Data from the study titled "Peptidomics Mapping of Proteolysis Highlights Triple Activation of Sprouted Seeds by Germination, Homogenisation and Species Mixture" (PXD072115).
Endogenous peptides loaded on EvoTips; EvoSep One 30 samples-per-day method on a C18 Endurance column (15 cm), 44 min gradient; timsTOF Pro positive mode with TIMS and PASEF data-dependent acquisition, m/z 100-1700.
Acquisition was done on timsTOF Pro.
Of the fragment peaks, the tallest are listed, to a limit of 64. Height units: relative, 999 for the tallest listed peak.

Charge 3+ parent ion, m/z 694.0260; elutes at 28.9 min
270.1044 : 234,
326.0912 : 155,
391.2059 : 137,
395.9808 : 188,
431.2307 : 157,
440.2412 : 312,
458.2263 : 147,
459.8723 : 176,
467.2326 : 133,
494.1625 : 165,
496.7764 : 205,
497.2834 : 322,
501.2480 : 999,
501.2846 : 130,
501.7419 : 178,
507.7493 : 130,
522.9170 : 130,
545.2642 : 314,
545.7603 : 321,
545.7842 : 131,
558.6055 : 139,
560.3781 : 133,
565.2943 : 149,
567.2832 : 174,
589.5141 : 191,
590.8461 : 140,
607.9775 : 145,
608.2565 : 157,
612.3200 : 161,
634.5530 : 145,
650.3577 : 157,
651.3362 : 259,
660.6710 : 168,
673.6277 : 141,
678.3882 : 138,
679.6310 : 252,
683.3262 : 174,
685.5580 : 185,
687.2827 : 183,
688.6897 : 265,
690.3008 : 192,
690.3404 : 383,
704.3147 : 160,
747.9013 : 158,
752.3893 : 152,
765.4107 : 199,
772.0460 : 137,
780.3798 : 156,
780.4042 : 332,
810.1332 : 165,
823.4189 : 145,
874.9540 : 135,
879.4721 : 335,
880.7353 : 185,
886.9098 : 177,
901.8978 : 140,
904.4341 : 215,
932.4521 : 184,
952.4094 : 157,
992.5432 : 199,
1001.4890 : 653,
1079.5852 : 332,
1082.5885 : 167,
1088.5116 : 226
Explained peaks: 690.3404 is y6; 904.4341 is y8 +DV; 1001.4890 is y9 +P; 501.2480 is y9^2; 1088.5116 is y10 +S; 780.4042 is b7; 879.4721 is b8 +V; 440.2412 is b8^2; 992.5432 is b9 +I; 496.7764 is b9^2; 1079.5852 is b10 +S; 458.2263 is y4-NH3; 431.2307 is b8-H2O^2; 565.2943 is internal PGDPVV
Ranking: {"WKPGDPVVISPDVTNEQAK": 0.90}
Modifications: none; Matched intensity: 35%; Cleavages seen: 6 of 18; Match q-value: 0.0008; Source protein: Peroxiredoxin (LOC101507526, A0A1S2YGY5); Protein's organism: Cicer arietinum; Stretches of unproven order: W1-V7, D12-V13, T14-K19